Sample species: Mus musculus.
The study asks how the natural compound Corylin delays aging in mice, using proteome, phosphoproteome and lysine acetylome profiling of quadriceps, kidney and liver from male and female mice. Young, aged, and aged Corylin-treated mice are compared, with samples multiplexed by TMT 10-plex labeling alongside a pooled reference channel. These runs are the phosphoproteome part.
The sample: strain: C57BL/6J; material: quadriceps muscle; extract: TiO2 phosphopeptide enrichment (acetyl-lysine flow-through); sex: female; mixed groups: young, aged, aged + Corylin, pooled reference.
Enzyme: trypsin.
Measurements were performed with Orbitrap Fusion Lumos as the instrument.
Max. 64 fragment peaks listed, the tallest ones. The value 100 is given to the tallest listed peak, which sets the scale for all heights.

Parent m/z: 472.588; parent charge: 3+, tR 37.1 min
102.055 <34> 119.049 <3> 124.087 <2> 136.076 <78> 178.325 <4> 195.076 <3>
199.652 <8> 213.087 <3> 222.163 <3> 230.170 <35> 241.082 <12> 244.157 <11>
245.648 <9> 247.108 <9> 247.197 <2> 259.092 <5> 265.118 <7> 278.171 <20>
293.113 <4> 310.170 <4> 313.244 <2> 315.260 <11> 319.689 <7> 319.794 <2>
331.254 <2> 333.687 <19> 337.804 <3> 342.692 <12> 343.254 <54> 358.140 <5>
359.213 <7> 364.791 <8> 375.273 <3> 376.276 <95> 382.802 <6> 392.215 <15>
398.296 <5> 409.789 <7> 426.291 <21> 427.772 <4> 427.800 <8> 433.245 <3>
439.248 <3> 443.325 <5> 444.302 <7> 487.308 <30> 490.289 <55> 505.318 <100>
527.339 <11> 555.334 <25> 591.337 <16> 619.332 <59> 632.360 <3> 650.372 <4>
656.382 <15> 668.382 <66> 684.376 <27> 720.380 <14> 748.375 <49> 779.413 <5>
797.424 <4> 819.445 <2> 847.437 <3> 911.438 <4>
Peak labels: 376.276 (y1 +K(tmt)), 505.318 (y2 +E), 668.382 (y3 +Y), 797.424 (y4 +E), 343.254 (b1 +(tmt)-L), 490.289 (b2 +M(ox)), 619.332 (b3 +E), 748.375 (b4 +E), 911.438 (b5 +Y), 487.308 (y2-H2O), 244.157 (y2-H2O++), 650.372 (y3-H2O), 779.413 (y4-H2O), 426.291 (b2-CH4SO), 555.334 (b3-CH4SO), 684.376 (b4-CH4SO), 847.437 (b5-CH4SO), 315.260 (a1), 591.337 (a3), 720.380 (a4), 241.082 (int. EE-H2O), 259.092 (int. EE), 265.118 (int. EY-CO), 293.113 (int. EY), 102.055 (immonium E), 136.076 (immonium Y), 230.170 (tag ion)
Call: (tmt)-LM(ox)EEYEK(tmt) (firm, 99%)
Calculated monoisotopic mass: 1414.7420 Da
Protein's organism: Mus musculus
Order not fixed by the main ion series: none